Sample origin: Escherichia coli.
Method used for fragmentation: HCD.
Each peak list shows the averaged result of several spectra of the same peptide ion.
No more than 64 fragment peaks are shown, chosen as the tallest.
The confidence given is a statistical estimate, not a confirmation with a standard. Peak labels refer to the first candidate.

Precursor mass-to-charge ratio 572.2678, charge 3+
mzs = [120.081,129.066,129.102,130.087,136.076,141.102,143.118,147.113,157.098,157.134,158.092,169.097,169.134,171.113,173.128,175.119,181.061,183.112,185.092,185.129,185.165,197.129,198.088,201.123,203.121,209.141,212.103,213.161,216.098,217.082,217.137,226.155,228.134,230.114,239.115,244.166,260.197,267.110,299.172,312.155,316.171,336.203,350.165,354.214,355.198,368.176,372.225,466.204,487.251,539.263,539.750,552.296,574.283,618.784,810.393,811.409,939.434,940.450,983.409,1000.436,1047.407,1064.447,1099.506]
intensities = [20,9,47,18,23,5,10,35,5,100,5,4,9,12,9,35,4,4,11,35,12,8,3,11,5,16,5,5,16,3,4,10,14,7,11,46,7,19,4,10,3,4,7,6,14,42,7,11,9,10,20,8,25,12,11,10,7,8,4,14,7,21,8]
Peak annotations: 129.102 = y1-H2O | 130.087 = y1-NH3 | 147.113 = y1 | 157.134 = a2 | 185.129 = b2 | 226.155 = y2-H2O | 244.166 = y2 | 316.171 = b3 | 336.203 = int. VHV | 354.214 = y3-H2O | 355.198 = y3-NH3 | 368.176 = int. MVH | 372.225 = y3 | 487.251 = y4 | 552.296 = b5 | 574.283 = y5 | 1000.436 = y10-CH4SO | 1047.407 = y10-NH3 | 1099.506 = y11-CH4SO
Possible peptides:
#1 ALMVHVGGDNM[Oxidation]SDQPK 99%
Modified residues: oxidation on M11
Chemical formula: C70H115N21O25S2
Bonds covered: 8 of 15
Protein: Superoxide dismutase [Cu-Zn] (sodC, P0AGD1)
Residues: 143-158
Species: Escherichia coli
Order not fixed by the main ion series: A1-L2, V4-H5, V6-M11